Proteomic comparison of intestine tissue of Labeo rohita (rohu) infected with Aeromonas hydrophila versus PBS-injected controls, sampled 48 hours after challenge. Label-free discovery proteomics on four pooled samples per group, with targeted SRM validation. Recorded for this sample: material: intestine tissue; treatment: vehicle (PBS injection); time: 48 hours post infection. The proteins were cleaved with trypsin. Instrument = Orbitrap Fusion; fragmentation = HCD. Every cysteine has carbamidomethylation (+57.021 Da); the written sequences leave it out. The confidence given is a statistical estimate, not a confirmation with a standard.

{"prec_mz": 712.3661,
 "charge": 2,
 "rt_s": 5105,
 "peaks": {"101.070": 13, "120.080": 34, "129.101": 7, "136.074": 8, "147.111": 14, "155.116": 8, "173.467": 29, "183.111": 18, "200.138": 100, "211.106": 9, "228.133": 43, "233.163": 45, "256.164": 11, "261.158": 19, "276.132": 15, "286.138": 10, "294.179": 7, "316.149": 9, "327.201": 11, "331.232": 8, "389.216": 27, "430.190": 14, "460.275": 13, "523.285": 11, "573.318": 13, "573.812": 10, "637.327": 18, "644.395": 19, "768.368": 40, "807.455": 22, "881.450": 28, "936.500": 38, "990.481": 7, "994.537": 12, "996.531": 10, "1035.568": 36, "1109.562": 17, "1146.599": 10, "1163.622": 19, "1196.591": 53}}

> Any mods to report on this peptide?
The answer is no.

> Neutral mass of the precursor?
Computed: 1422.718 Da. Method: (m/z − 1.00728) × 2.

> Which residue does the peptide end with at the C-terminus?
K, that is, lysine.

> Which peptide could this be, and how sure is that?
- NLSDLLMNTQFK (very high)

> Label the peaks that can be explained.
- 200.138: a2
- 1196.591: y10
- 228.133: b2
- 768.368: y6
- 120.080: Imm-F
- 881.450: y7
- 637.327: y5
- 1109.562: y9
- 276.132: QF internal
- 147.111: y1
- 430.190: b4
- 101.070: Imm-Q
- 994.537: y8
- 523.285: y4
- 211.106: b2-NH3
- 316.149: LSD internal
- 129.101: y1-H2O
- 294.179: y2

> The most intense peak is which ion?
m/z 200.138 is assigned as a2, that is, the first 2 residues (NL), charge 1+, minus CO.

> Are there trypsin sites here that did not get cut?
There are none.

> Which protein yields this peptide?
NLR family CARD domain-containing protein 3 (H4Q32_030813, A0ABQ8L5R7), residues 792 to 803 (other genes whose proteins hold it: 13).